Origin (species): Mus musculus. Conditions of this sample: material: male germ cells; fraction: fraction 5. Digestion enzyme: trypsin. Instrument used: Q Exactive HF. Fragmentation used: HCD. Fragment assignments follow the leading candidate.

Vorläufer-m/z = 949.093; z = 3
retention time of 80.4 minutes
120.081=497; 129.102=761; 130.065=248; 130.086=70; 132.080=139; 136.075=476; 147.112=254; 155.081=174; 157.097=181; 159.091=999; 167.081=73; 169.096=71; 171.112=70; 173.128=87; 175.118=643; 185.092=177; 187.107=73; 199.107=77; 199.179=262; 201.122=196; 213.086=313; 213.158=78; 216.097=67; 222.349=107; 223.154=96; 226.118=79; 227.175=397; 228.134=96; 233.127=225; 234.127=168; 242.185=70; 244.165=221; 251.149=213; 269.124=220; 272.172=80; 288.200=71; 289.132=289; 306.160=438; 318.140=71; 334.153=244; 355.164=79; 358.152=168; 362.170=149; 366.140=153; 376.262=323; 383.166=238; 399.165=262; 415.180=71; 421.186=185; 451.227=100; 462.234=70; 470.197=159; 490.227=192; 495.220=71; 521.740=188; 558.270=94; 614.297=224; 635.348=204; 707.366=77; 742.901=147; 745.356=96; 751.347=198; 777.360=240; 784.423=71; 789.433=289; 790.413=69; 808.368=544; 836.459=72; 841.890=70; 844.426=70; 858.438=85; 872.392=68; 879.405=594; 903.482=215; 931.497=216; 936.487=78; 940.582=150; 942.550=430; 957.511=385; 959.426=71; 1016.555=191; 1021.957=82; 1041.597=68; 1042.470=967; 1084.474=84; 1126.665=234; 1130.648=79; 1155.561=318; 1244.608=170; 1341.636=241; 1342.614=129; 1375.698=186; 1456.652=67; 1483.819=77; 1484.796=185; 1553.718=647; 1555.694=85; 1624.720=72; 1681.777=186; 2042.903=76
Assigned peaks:
120.081	imm(F)
136.075	imm(Y)
155.081	int PG
157.097	int SP-CO
159.091	imm(W)
167.081	int SP-H2O
169.096	int AP
175.118	y1
185.092	int SP
213.086	int PD
226.118	y3^2
269.124	int PGN
306.160	a2
334.153	b2
358.152	int GHY
362.170	int PYT
383.166	int PGNN
399.165	int PDW
421.186	b3
451.227	y3
490.227	int PYTGA
521.740	y8^2
614.297	y4
751.347	y5
777.360	y12^2
808.368	y6
879.405	y7
1021.957	y17^2
1042.470	y8
1155.561	y9
1341.636	y10
1456.652	y11
1553.718	y12
1681.777	y14
2042.903	y17
First choice: WFSPGNNPYTGAPDWLYAGHYFER, 99%
Modifications: none; Calculated monoisotopic mass: 2844.2721 Da; Explained intensity: 51%; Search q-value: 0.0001; Source protein: Oxysterol-binding protein-related protein 2 (Osbpl2, Q8BX94)